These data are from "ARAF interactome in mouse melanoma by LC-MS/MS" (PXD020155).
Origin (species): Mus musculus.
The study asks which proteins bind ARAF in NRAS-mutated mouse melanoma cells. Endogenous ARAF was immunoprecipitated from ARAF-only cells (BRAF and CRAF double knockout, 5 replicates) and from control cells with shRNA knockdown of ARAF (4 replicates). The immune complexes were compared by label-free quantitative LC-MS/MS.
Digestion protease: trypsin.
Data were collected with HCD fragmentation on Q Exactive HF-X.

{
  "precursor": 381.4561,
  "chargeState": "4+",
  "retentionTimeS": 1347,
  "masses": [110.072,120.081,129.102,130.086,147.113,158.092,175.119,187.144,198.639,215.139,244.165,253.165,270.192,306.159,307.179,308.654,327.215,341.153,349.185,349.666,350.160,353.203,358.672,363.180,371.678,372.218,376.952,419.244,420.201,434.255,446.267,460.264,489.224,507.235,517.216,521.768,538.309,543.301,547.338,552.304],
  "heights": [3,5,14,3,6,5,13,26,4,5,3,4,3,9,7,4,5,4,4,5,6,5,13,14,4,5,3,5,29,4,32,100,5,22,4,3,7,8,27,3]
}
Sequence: LRGPGGPR[+14.0157]GGPSGGMR
Certainty: good, 85%
Runners-up: anything else, speculative, 15%
Modifications: methylation on R8; Formula: C62H107N25O18S; Calculated mass: 1521.7947 Da; Protein match: Ras GTPase-activating protein-binding protein 1 (G3bp1, P97855); Residues: 426-441; Protein's organism: Mus musculus
Matched peaks:
b10²⁺	460.264
y4	420.201
y5	507.235
y3	363.180
y1	175.119
y2	306.159
b12-H2O²⁺	543.301
b10³⁺	307.179
b6	538.309
y1-NH3	158.092
y5-H2O	489.224
b3	327.215
b2-NH3	253.165
precursor-H2O⁴⁺	376.952
b12²⁺	552.304
y11²⁺	521.768
b2	270.192